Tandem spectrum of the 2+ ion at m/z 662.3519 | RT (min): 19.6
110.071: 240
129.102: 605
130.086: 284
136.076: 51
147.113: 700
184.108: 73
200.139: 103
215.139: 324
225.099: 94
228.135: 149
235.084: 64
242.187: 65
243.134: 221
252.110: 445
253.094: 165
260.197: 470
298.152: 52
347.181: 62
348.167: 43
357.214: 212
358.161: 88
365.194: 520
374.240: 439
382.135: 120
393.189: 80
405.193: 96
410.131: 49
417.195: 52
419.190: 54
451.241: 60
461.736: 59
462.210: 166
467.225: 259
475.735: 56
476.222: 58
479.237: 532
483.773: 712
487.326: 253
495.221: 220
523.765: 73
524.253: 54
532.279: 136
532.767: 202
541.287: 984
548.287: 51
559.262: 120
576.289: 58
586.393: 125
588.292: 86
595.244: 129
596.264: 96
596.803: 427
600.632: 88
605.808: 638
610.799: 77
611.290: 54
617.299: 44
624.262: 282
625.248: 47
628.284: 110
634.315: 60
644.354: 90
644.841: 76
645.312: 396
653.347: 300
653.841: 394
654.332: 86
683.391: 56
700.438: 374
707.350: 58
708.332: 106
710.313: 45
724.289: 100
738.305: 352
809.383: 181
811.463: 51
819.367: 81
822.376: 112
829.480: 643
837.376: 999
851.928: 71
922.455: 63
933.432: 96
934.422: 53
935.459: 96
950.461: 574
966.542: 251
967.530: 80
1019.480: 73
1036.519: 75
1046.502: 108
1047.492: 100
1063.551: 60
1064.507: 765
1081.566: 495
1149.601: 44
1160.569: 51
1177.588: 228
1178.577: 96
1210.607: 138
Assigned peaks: {"110.071": "immonium H", "129.102": "y1-H2O", "130.086": "y1-NH3", "147.113": "y1", "200.139": "int LN-CO", "215.139": "a2", "225.099": "int DH-CO", "228.135": "int LN", "242.187": "y2-H2O", "243.134": "b2", "253.094": "int DH", "260.197": "y2", "357.214": "y3-NH3", "358.161": "b3", "374.240": "y3", "382.135": "int EDH", "419.190": "b7++", "467.225": "b8-NH3++", "475.735": "b8++", "483.773": "y8++", "487.326": "y4", "495.221": "b4", "532.279": "y9-H2O++", "541.287": "y9++", "586.393": "y5", "596.264": "a5", "596.803": "y10-H2O++", "605.808": "y10++", "624.262": "b5", "653.347": "parent-H2O++", "653.841": "parent-NH3++", "700.438": "y6", "710.313": "a6", "738.305": "b6", "809.383": "a7", "811.463": "y7-H2O", "819.367": "b7-H2O", "829.480": "y7", "837.376": "b7", "933.432": "b8-NH3", "950.461": "b8", "966.542": "y8", "1046.502": "b9-H2O", "1063.551": "y9-H2O", "1064.507": "b9", "1081.566": "y9", "1160.569": "b10-NH3", "1177.588": "b10", "1210.607": "y10"}
Potential peptides: {"IEDHENVLNLK": "very strong, 99%"}
Modified residues: none | Formula: C57H94N16O20 | Calculated mass: 1322.6830 Da | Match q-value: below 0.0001 | Protein: DNA-directed RNA polymerase subunit Rpo1C (rpo1C, Q6LXI7) | Neutral mass: 1322.689 Da | Order not fixed by the main ion series: none

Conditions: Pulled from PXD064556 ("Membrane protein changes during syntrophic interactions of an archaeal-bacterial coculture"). Species listed for the study: Nitratidesulfovibrio vulgaris str. Hildenborough and Methanococcus maripaludis S2. Digestion of the proteins employed trypsin. Instrument and fragmentation method: Orbitrap Exploris 480, HCD.